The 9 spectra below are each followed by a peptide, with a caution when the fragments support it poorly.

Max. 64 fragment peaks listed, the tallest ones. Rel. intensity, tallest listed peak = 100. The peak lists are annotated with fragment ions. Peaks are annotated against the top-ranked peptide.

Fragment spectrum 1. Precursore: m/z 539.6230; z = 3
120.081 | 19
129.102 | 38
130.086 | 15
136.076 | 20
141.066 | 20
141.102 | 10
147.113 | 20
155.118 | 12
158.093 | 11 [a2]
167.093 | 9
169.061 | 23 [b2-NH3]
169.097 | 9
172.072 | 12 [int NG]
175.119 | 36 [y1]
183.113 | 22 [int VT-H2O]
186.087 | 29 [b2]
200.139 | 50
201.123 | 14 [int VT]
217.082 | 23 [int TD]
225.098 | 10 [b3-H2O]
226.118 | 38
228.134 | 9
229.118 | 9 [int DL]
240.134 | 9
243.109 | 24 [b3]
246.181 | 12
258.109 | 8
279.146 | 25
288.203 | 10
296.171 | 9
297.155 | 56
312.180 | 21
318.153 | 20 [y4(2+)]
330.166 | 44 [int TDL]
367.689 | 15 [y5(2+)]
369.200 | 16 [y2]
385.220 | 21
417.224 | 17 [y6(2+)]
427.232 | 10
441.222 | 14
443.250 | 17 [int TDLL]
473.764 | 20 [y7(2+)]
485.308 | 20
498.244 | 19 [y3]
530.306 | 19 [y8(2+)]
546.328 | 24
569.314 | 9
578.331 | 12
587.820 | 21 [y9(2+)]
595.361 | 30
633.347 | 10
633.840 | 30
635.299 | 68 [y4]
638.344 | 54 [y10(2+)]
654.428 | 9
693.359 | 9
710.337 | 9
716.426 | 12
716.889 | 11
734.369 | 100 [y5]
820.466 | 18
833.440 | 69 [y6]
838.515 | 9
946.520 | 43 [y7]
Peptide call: ANGVTDLLVVHEH[+57.0215]R (0.40); or ANGVTDLLVVH[+57.0215]EHR (0.25); or ANGVTDLLVVHE[+57.0215]HR (0.10)
Localization is not certain.

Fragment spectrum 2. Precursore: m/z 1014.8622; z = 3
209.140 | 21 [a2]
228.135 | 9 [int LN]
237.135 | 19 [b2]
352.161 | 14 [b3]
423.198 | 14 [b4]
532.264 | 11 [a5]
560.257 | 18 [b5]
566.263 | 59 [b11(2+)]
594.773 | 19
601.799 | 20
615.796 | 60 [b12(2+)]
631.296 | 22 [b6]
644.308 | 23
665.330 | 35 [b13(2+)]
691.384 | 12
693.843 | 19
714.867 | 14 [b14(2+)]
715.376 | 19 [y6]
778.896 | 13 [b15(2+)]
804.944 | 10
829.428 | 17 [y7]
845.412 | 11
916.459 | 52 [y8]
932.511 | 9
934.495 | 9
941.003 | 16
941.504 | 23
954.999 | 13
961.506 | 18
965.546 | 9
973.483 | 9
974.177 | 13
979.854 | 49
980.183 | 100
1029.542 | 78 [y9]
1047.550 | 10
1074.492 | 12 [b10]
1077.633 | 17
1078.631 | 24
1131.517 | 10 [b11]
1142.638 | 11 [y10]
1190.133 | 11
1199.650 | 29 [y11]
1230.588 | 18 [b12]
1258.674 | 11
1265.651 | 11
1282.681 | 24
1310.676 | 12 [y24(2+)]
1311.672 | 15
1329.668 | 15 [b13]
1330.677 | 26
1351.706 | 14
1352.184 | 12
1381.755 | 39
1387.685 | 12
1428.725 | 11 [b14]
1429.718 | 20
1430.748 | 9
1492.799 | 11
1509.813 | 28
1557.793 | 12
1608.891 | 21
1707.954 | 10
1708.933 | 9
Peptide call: HVDAHATLNDGVVVQVM[+57.0215]GLLSNNNQALR (0.70)

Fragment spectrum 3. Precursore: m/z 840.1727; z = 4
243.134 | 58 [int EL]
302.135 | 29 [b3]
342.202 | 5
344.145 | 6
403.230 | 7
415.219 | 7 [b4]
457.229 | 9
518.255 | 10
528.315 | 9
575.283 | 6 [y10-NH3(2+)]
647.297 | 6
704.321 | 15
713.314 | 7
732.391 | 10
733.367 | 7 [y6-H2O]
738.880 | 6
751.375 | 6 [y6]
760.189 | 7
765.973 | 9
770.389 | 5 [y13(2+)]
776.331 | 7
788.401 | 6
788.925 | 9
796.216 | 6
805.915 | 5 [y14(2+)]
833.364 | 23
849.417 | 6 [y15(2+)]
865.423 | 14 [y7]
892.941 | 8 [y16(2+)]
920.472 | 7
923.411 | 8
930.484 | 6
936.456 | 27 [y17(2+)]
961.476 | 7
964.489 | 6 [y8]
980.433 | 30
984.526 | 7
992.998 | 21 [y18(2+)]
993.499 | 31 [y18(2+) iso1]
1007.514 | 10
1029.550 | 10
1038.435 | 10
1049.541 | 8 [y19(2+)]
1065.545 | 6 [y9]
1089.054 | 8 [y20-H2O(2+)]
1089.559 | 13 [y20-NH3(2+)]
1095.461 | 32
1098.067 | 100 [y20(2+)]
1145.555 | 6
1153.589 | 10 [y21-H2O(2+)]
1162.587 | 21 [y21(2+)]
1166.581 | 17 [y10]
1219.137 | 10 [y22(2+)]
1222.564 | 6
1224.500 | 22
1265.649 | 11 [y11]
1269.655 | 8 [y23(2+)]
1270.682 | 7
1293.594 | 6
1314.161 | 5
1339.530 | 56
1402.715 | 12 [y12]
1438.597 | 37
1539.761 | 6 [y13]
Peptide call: TAELSGSSSTLEPIISSSAHHVTTVNSTNC[+57.0215]K[+14.0157]K (0.75); or TAELSGSSSTLEPIISSSAHHVTTVNSTNC[+57.0215]KK[+14.0157] (0.05)
Localization is not certain.
Protein: Nuclear pore complex protein Nup153 (NUP153, P49790)

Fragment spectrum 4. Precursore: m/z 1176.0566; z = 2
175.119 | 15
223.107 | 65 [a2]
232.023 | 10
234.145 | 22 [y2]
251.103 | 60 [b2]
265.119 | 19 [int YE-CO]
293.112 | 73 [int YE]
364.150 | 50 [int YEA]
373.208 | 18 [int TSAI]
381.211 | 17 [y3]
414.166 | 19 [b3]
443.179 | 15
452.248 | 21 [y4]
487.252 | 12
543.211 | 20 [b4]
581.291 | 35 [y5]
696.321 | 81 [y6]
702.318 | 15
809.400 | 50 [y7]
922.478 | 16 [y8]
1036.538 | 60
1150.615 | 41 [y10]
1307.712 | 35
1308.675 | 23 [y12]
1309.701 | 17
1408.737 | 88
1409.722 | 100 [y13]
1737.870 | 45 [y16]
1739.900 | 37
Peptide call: SYYEANDVTSAIN[+0.9840]IIDEAFSK (0.30); or SYYEAN[+0.9840]DVTSAINIIDEAFSK (0.10)
Localization is not certain.

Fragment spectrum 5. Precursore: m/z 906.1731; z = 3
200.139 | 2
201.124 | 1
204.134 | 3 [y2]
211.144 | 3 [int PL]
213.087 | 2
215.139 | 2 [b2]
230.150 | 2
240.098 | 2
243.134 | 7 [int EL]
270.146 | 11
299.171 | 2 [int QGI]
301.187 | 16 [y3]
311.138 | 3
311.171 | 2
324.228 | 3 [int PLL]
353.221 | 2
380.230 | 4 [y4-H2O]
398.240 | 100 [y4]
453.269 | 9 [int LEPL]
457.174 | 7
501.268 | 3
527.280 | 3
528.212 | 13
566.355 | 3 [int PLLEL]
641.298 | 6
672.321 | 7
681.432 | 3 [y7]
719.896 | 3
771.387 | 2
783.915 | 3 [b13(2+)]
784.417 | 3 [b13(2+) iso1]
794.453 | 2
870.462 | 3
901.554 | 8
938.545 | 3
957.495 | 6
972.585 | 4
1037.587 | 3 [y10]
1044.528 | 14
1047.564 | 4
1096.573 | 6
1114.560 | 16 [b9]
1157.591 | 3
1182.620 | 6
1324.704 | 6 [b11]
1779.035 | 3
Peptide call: LTEVK[+57.0215]DELEPLLELVEQGIIPPGK (0.15); or LTEVKD[+57.0215]ELEPLLELVEQGIIPPGK (0.05); or LTEVKDE[+57.0215]LEPLLELVEQGIIPPGK (0.05); or LTEVKDELE[+57.0215]PLLELVEQGIIPPGK (0.05)
Localization is not certain.

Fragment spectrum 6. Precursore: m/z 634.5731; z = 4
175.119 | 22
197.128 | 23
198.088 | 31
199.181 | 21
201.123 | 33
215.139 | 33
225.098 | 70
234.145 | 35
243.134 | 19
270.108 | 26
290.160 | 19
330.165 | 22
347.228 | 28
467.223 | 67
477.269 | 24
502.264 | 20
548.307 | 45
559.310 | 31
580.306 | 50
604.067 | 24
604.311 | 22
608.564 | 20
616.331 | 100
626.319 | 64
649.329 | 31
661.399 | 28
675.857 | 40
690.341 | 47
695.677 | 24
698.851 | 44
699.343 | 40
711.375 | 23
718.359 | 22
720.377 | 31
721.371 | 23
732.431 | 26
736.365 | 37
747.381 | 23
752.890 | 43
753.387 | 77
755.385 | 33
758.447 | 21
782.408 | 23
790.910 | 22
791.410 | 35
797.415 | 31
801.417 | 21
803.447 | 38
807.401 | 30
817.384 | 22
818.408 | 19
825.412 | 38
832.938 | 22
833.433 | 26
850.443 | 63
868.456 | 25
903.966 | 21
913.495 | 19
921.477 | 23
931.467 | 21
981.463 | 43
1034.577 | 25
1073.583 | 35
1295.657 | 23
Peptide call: no peptide assigned

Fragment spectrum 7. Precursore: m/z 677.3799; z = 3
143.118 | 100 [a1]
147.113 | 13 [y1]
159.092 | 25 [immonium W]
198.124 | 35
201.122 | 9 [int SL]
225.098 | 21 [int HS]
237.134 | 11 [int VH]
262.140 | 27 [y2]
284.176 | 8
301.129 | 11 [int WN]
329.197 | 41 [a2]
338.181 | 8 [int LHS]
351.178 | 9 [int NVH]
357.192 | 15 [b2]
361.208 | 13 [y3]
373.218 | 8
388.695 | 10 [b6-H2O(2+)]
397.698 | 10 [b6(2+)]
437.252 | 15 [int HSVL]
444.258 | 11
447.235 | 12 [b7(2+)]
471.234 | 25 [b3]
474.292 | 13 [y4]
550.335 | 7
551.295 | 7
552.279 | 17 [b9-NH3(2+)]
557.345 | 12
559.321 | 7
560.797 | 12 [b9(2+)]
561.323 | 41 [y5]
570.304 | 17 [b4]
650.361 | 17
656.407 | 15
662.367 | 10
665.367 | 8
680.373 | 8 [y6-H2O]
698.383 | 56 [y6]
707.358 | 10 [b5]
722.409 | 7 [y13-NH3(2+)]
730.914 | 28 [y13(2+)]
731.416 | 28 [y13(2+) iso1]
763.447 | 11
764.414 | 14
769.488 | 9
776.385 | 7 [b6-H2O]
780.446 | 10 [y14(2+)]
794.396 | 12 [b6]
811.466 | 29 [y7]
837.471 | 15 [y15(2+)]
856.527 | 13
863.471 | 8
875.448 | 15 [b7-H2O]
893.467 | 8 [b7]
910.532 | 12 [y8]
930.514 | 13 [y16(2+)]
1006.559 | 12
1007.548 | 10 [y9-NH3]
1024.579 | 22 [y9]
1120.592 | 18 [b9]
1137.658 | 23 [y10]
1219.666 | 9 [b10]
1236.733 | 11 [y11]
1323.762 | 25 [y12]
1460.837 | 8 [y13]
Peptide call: [+57.0215]-IWNVHSVLNVLHSLVDK (0.85)
Error: +3.4 ppm | Matched intensity: 80% | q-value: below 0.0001 | Protein: Eukaryotic translation initiation factor 3 subunit L (EIF3L, Q9Y262) | Order not fixed by the main ion series: none

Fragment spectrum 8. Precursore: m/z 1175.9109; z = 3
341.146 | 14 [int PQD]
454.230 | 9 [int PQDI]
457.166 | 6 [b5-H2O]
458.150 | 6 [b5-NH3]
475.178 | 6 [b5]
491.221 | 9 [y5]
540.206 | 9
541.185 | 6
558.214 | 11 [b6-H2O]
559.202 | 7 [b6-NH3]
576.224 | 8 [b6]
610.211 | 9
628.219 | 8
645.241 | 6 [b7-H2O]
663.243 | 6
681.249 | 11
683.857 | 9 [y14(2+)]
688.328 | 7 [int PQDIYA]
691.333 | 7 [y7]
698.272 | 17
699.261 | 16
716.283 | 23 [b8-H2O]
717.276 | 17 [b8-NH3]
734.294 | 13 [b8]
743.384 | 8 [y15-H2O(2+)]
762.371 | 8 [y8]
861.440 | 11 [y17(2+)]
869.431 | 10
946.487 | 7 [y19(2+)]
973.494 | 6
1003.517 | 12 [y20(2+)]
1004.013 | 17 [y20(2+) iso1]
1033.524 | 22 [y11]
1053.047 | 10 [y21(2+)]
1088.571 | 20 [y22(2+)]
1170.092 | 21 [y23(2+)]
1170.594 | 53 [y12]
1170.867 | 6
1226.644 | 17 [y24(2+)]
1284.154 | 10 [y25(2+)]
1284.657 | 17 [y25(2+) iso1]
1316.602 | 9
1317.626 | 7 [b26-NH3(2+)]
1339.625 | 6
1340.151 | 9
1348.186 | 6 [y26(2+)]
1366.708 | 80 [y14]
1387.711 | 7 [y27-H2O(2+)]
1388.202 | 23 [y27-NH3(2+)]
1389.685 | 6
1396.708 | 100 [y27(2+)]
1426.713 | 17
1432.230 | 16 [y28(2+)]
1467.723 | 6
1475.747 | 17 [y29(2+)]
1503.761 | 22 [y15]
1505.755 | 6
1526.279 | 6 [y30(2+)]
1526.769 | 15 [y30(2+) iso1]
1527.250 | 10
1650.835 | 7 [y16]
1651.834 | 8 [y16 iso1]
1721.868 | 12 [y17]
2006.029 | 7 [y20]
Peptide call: SN[+0.9840]GTNTSAPQDIYAVNGIAFHPVHGTLATVGSDGR (0.95)
Error: +5.3 ppm | Matched intensity: 81% | Protein: mRNA export factor RAE1 (RAE1, P78406) | Order not fixed by the main ion series: S1-N5, G17-I18, P22-V23, G25-L27, T29-V30, G31-R35

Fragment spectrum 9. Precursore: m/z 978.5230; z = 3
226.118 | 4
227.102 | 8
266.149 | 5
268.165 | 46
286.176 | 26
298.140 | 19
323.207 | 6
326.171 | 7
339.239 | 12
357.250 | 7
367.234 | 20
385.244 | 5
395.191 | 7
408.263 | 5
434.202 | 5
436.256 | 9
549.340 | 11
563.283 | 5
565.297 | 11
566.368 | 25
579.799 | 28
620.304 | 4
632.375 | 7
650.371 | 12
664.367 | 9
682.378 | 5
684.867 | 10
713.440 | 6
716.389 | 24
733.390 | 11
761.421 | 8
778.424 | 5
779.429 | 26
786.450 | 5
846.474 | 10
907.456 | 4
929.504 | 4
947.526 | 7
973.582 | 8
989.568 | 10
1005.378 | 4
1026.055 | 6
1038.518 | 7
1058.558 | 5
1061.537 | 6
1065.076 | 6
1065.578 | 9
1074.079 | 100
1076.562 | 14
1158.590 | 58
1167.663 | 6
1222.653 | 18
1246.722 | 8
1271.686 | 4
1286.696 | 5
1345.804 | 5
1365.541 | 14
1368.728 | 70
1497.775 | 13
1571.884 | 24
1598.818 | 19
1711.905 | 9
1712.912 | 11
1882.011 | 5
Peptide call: no confident match

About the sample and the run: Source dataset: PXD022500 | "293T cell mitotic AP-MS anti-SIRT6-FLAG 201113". Source organism: Homo sapiens. The study asks how SIRT6 and the anaphase-promoting complex (APC/C) regulate each other during mitosis. HEK293T cells stably expressing FLAG-tagged SIRT6 or an empty vector were arrested in mitosis with paclitaxel, and anti-FLAG immunoprecipitates were analysed by affinity purification mass spectrometry to find SIRT6 interaction partners. Conditions of this sample: strain: HEK293T; material: cells; treatment: paclitaxel (mitotic arrest); time: mitosis; medium: DMEM with 10% fetal bovine serum; extract: anti-FLAG immunoprecipitation, in-gel digest. Enzyme: trypsin. Instrument and fragmentation method: Q Exactive HF, HCD.